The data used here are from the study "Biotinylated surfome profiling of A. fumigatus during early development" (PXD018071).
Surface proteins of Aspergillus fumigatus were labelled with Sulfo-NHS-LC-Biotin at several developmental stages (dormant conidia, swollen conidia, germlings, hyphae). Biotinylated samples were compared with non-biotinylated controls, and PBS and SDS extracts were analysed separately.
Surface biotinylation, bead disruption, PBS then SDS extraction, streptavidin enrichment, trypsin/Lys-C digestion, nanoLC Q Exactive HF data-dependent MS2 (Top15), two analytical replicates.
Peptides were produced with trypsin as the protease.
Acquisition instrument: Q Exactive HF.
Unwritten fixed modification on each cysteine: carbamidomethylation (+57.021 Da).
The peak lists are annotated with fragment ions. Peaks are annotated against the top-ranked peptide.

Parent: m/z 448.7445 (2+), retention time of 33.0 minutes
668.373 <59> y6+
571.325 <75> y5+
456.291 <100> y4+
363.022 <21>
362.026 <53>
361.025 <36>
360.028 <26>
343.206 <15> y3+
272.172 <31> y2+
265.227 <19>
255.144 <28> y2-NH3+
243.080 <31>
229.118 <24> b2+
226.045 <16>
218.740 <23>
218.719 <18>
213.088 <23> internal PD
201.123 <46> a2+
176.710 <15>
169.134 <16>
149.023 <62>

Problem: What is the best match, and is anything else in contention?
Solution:
1. VEPDIAPR 99%

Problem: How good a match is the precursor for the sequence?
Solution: -2.1 ppm, based on a calculated m/z of 448.7454.

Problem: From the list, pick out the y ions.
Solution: y2, y3, y4, y5 and y6.

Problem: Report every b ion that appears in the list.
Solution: b2.